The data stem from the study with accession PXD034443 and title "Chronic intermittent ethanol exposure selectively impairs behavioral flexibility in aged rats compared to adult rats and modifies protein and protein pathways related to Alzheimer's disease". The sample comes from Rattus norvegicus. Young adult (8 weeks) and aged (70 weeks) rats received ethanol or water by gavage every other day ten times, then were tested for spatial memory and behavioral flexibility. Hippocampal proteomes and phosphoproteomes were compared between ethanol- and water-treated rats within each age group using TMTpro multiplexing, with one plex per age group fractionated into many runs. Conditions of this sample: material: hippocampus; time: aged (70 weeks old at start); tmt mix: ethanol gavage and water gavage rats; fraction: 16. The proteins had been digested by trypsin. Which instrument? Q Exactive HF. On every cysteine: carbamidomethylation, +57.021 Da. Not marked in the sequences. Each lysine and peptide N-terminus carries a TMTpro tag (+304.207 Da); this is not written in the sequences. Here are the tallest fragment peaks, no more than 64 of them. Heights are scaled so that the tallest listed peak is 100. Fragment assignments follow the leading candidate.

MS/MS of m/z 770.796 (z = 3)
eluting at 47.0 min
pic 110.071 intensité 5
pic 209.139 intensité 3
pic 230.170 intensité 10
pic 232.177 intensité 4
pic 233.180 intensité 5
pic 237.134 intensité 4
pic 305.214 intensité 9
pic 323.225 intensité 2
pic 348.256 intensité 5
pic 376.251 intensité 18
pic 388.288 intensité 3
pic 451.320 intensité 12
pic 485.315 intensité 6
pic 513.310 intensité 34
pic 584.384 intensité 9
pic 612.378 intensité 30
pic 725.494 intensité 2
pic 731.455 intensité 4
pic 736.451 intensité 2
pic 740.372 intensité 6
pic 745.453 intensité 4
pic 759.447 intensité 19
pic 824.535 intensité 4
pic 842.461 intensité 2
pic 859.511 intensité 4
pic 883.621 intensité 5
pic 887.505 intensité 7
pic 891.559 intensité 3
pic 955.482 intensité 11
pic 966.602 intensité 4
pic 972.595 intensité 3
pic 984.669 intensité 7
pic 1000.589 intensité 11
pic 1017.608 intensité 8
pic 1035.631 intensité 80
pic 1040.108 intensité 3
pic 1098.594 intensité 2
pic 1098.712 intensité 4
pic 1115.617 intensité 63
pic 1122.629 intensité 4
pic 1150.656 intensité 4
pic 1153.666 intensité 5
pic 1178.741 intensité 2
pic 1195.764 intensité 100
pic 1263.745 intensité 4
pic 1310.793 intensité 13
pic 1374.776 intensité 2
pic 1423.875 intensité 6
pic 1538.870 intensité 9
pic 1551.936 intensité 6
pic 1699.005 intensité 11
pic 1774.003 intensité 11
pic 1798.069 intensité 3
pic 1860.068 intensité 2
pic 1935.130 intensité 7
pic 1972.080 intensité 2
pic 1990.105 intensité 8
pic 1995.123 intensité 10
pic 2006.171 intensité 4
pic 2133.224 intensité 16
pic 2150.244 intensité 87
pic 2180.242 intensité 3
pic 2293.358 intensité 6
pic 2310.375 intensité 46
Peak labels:
m/z 451.320: y_1 +K
m/z 883.621: y_2 +K
m/z 984.669: y_3 +T
m/z 1098.712: y_4 +N
m/z 1195.764: y_5 +P
m/z 1310.793: y_6 +D
m/z 1423.875: y_7 +I
m/z 1551.936: y_8 +Q
m/z 1699.005: y_9 +F
m/z 1798.069: y_10 +V
m/z 1935.130: y_11 +H
m/z 376.251: b_1 +A
m/z 513.310: b_2 +H
m/z 612.378: b_3 +V
m/z 759.447: b_4 +F
m/z 887.505: b_5 +Q
m/z 1000.589: b_6 +I
m/z 1115.617: b_7 +D
m/z 1860.068: b_11
m/z 1178.741: y_5-17
m/z 1098.594: b_7-17
m/z 348.256: a_1
m/z 485.315: a_2
m/z 584.384: a_3
m/z 731.455: a_4
m/z 859.511: a_5
m/z 972.595: a_6
m/z 2310.375: p
m/z 209.139: int HV-28
m/z 237.134: int HV
m/z 745.453: int PNTK
m/z 110.071: H immonium
m/z 305.214: intact tag
Assignment: AHVFQIDPNTKK
Chance of being right: 99%
Modified residues: only the fixed ones
Chemical formula: C87[13C]21H175N21[15N]6O27
Monoisotopic mass: 2309.3677 Da
Protein: Homer protein homolog 1 (Homer1, Q9Z214)
Position in protein: 11-22
Measured neutral mass: 2309.366 Da